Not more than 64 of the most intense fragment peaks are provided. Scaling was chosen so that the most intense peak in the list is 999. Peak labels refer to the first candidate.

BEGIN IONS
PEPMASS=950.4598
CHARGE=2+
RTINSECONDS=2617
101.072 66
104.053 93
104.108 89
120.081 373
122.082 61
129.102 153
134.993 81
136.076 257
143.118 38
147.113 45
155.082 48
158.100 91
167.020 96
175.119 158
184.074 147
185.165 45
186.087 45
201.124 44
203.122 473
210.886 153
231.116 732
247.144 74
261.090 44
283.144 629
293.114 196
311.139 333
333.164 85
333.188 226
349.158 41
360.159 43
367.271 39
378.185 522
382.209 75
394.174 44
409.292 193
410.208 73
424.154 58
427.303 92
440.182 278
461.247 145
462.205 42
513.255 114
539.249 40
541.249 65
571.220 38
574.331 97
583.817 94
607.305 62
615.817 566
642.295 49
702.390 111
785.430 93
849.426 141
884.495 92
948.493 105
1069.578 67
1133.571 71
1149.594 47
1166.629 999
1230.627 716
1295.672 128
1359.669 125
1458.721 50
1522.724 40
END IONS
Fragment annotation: 1166.629 -> y11-CH4SO; 231.116 -> b2; 1230.627 -> y11; 283.144 -> FY-CO internal; 615.817 -> y11++; 378.185 -> b3; 203.122 -> a2; 120.081 -> Imm-F; 311.139 -> FY internal; 440.182 -> FYE internal; 136.076 -> Imm-Y; 333.188 -> y3; 293.114 -> YE internal; 175.119 -> y1; 461.247 -> y4; 849.426 -> y7; 1295.672 -> y12-CH4SO; 1359.669 -> y12; 513.255 -> a4; 702.390 -> y6; 948.493 -> y8; 574.331 -> y5; 583.817 -> y11-CH4SO++; 104.053 -> Imm-M; 785.430 -> y7-CH4SO; 884.495 -> y8-CH4SO; 382.209 -> PGQV internal; 247.144 -> VF internal; 410.208 -> VFY internal; 1133.571 -> y10; 1069.578 -> y10-CH4SO; 101.072 -> Imm-Q; 541.249 -> b4; 607.305 -> y11-NH3++; 155.082 -> PG internal; 186.087 -> GQ internal; 539.249 -> VFYE internal; 1522.724 -> y13
Proposed sequence: MVFYEPGQVM(+15.99)QLQGTR, 99%
Modified residues: oxidation on M10
Precursor error: +1.7 ppm
Backbone bonds with an ion: 12 of 15
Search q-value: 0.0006
Precursor neutral mass: 1898.905 Da
Stretches of unproven order: M1-V2, G7-Q8, G14-T15

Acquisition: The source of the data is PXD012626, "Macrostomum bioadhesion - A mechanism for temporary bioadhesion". This one is from Macrostomum lignano. Enzymatic digestion was performed using trypsin. Fragment spectra were generated by HCD and measured on Q Exactive.